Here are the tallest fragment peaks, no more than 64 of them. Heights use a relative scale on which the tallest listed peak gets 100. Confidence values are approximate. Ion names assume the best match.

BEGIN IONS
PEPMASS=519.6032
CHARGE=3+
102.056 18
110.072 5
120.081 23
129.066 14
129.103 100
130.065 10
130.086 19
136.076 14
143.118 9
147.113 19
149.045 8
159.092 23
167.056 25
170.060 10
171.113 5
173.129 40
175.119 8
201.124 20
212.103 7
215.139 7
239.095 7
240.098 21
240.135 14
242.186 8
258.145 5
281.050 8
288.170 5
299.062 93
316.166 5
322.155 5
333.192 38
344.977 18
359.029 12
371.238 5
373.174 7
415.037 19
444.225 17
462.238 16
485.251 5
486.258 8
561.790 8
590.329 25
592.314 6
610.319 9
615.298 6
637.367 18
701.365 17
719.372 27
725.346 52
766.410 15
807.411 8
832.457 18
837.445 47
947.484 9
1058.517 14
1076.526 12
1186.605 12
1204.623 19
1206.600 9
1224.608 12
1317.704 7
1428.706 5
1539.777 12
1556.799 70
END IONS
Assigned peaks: Imm-E (102.06); y1-H2O (129.10); y1-NH3 (130.09); y1 (147.11); Imm-W (159.09); a2 (212.10); b2 (240.10); y2-NH3 (316.17); y2 (333.19); internal-KED (373.17); y3-H2O (444.23); y3 (462.24); internal-LKED (486.26); y4 (590.33); b5-H2O (592.31); b5 (610.32); y5-H2O (701.37); y5 (719.37); b6 (725.35); y6 (832.46); y7 (947.48); y8-H2O (1058.52); y8 (1076.53); y9-H2O (1186.61); y9 (1204.62); b10-H2O (1206.60); b10 (1224.61); y10 (1317.70); parent (1556.80)
Proposed peptide: [-17.0265]-QQLKEDLEKEWK - firm
Modifications: cyclisation to pyroglutamate on the N-terminus
Precursor mass error: -0.3 ppm
Backbone bonds with an ion: 10 of 11
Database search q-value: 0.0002
Protein: Retrotransposon hot spot (RHS) protein, putative retrotransposon hot spot protein 4 (RHS4), putative (TB927.1.120, Q8IFI8)
Location: 475-486
Taxon: Trypanosoma brucei
Measured neutral mass: 1555.788 Da

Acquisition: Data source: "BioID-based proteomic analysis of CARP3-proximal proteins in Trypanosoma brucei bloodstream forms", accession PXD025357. Species: Trypanosoma brucei. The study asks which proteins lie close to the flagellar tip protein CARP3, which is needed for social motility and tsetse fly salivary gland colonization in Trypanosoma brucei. For digestion, trypsin was used. The experiment used Q Exactive as its mass spectrometer. Fragment m/z values are singly charged equivalents where a charge could be assigned, and as recorded otherwise.